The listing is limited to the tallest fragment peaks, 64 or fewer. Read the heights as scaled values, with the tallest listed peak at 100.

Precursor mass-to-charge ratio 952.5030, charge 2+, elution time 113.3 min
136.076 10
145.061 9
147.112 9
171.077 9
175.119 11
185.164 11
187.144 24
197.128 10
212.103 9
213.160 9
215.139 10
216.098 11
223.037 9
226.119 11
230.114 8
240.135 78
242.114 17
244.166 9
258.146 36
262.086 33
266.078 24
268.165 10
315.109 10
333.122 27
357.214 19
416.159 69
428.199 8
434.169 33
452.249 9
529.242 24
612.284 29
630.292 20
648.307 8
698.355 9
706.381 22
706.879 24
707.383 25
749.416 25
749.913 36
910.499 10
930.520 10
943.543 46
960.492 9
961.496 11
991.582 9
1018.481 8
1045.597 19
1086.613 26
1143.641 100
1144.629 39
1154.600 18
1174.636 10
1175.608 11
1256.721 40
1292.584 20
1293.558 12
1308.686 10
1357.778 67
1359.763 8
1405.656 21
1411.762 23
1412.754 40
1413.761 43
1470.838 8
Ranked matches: {"TC(cam)ATITIGGVNVAEALVSK": 0.90}
Modified residues: carbamidomethylation on C2
Precursor error: -8.9 ppm
Taxon: Nematostella vectensis
Fragment annotation:
y12 1143.641
b4-18 416.159
y14 1357.778
y13 1256.721
b2 262.086
b4 434.169
b3 333.122
y11 1086.613
b5-18 529.242
b6-18 630.292
y9 930.520
b3-18 315.109
y1 147.112
y15 1470.838
b6 648.307

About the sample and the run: Taxon: Nematostella vectensis. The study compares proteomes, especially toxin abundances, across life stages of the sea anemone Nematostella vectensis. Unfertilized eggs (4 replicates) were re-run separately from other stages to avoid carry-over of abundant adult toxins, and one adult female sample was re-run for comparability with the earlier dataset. Protease used: trypsin. Spectra were acquired by HCD fragmentation; the instrument was Q Exactive.